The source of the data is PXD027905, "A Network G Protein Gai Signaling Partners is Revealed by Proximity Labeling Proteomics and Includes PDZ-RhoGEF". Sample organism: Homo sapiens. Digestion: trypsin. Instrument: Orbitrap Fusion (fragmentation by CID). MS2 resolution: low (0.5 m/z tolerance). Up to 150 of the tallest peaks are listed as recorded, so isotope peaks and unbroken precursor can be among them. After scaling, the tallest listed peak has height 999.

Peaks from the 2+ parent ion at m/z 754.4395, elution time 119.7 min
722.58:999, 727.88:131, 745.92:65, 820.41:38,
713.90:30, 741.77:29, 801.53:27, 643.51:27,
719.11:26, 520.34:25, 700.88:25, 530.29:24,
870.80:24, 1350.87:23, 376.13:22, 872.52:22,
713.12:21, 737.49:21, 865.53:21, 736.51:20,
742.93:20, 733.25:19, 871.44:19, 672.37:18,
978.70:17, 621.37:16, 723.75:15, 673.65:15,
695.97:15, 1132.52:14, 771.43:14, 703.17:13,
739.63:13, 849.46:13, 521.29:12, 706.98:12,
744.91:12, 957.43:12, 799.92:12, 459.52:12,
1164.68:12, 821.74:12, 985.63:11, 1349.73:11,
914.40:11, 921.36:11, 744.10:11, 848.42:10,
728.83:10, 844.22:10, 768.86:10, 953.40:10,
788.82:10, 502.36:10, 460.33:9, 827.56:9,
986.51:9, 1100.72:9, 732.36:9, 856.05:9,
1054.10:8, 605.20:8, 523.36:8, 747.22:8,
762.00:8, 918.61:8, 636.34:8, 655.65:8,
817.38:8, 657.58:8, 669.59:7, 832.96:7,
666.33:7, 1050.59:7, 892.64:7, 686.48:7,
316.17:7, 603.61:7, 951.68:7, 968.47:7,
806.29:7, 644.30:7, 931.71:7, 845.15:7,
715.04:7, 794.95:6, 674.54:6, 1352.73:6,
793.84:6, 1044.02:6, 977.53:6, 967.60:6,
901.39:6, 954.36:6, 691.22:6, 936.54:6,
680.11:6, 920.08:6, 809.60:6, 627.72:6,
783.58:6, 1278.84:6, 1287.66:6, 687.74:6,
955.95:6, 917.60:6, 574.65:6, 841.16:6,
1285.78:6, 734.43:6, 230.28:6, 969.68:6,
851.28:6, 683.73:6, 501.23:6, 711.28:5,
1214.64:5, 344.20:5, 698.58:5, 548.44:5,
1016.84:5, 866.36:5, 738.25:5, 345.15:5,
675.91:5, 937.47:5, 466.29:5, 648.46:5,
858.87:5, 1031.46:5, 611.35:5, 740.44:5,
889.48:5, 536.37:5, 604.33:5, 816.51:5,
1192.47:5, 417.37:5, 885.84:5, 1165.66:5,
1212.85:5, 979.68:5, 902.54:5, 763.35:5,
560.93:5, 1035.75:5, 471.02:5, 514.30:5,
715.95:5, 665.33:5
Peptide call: [TMT6plex]-NWIQTIM[Oxidation]K[TMT6plex]
Assignment confidence: 90%
Formula: C63[13C]8H116N14[15N]2O17S; Theoretical neutral mass: 1506.8634 Da; Error: +0.7 ppm; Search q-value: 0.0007; Source protein: Myosin phosphatase Rho-interacting protein (MPRIP, Q6WCQ1); Protein's organism: Homo sapiens; Neutral mass: 1506.864 Da; Residues the ladder does not order: N1-W2, I6-K8
Matched peaks: b_3+ at 643.51, b_2+ at 530.29, b_5+ at 872.52, y_4+ at 737.49, y_5+ at 865.53, y_5+ iso1 at 866.36